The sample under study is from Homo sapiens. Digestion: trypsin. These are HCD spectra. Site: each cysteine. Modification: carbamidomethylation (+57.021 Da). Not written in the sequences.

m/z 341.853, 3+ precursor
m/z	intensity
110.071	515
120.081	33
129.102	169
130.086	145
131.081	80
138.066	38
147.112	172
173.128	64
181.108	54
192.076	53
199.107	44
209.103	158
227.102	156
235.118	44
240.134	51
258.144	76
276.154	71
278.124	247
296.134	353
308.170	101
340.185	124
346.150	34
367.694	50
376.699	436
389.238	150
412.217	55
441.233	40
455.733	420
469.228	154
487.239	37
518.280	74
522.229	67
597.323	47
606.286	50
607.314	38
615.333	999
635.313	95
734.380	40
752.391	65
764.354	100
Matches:
- LSAHPELEK (99%)
Molecular formula: C45H74N12O15 | Monoisotopic mass: 1022.5397 Da | Explained intensity: 90% | Bond coverage: 8 of 8 | Protein match: Olfactory receptor 2S2 (OR2S2, Q9NQN1) | Residues: 18-26 | Protein's organism: Homo sapiens | Precursor neutral mass: 1022.537 Da | Stretches of unproven order: none
Labelled peaks:
mz,ion
110.071,imm H
129.102,y1-H2O
130.086,y1-NH3
147.112,y1
173.128,a2
181.108,AH-CO internal
199.107,PE-CO internal
209.103,AH internal
227.102,PE internal
235.118,HP internal
258.144,y2-H2O
276.154,y2
278.124,SAH-H2O internal
296.134,SAH internal
308.170,y5^2+
340.185,PEL internal
367.694,y6-H2O^2+
376.699,y6^2+
389.238,y3
412.217,y7^2+
455.733,y8^2+
469.228,PELE internal
518.280,y4
597.323,y5-H2O
607.314,a6
615.333,y5
635.313,b6
734.380,y6-H2O
752.391,y6